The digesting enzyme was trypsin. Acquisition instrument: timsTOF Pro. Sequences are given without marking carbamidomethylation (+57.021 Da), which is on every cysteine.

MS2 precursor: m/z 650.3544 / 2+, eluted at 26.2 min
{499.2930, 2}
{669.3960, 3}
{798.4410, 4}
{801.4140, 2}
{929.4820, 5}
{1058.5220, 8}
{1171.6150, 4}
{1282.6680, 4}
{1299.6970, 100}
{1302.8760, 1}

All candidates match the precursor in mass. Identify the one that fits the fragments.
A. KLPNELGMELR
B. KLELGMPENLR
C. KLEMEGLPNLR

The answer is C, KLEMEGLPNLR.

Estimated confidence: almost certain
Peak assignments: 1299.6970 = prec, 1058.5220 = y9, 929.4820 = y8, 798.4410 = y7, 1171.6150 = y10, 669.3960 = y6, 499.2930 = y4, 801.4140 = b7